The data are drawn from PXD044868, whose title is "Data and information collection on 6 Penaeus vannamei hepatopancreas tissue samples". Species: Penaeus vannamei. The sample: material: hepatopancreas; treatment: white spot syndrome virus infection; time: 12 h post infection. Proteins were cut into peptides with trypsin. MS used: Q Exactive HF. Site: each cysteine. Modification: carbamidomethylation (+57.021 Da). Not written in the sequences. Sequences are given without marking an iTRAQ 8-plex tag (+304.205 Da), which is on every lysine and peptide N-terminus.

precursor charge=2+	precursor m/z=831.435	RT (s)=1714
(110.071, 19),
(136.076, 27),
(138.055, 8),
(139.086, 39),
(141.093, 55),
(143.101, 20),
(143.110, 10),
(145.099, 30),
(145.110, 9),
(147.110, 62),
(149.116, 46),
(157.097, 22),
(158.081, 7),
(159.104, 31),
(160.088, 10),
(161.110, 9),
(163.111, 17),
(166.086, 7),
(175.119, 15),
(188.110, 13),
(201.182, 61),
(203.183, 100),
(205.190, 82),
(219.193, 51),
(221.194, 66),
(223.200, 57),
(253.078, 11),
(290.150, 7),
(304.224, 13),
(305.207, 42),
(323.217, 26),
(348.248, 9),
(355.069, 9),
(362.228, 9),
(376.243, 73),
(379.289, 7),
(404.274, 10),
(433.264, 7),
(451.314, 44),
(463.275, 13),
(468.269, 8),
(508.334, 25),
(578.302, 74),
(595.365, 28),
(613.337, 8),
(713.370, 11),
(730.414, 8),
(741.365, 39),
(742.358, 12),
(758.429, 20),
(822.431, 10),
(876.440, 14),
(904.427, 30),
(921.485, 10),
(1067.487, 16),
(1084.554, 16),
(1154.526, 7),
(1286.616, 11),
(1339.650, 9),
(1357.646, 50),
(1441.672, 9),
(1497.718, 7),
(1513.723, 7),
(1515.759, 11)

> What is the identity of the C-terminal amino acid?
K (lysine).

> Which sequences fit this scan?
ASDYYYSGK
How sure: almost certain, 99%

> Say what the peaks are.
136.076: Imm-Y; 305.207: cleaved tag; 348.248: a1; 376.243: b1; 451.314: y1; 463.275: b2; 508.334: y2; 578.302: b3; 595.365: y3; 713.370: a4; 741.365: b4; 758.429: y4; 822.431: precursor-H2O++; 904.427: b5; 921.485: y5; 1067.487: b6; 1084.554: y6; 1154.526: b7; 1286.616: y8

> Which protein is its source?
C-type lectin domain-containing protein (C7M84_018271, A0A3R7LTA9), residues 138 to 146.

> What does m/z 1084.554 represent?
Peak at m/z 1084.554, assigned y6: the last 6 residues (YYYSGK), charge 1+.

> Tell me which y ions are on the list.
y1, y2, y3, y4, y5, y6 and y8.

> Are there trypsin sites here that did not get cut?
No site was missed.